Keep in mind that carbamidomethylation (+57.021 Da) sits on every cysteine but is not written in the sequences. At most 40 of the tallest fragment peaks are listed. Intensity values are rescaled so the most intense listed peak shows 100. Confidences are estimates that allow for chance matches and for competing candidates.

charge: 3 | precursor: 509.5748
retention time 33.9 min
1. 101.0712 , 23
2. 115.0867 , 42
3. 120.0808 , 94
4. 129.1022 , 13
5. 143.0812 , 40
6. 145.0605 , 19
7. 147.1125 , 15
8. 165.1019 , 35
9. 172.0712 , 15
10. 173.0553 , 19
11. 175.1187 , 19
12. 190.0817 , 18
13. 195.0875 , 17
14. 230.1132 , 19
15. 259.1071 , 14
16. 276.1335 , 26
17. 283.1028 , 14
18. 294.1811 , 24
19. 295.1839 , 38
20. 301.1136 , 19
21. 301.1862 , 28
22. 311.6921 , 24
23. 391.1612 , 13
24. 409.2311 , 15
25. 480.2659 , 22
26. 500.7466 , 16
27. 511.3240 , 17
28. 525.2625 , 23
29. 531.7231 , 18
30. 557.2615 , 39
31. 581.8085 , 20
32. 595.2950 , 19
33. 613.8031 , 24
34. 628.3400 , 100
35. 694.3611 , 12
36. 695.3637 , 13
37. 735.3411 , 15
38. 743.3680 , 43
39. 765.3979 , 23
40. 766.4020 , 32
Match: DGQIGHM(ox)M(ox)NPIGPK
Match confidence: probable, 90%
Elemental formula: C63H103N19O21S2 | Calculated monoisotopic mass: 1525.7017 Da | Precursor mass error: +0.5 ppm | From protein: ABM domain-containing protein (AXG93_4003s1210, A0A176W995) | Order not shown by the fragments: D1-G2, G5-N9, P10-I11, G12-P13
Peaks accounted for:
y10++: 557.2615
y3: 301.1862
y11++: 613.8031
y10-CH4SO++: 525.2625
Q immonium: 101.0712
y11-CH4SO++: 581.8085
b3: 301.1136
b2: 173.0553
a2: 145.0605
y5: 511.3240
y1: 147.1125
b3-H2O: 283.1028
y1-H2O: 129.1022

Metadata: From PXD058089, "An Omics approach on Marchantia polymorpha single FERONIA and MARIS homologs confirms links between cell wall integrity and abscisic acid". Sampled organism(s): Marchantia polymorpha. Experimental condition: run type: fraction series; material: thallus with rhizoids; pooled conditions: Tak-1, Tak-2, Mpfer-1, Mpmri-1; extract: strong cation exchange fractionation; fraction: SCX fraction 6. The enzyme used for digestion was trypsin. Instrument: Q Exactive Plus; fragmentation: HCD.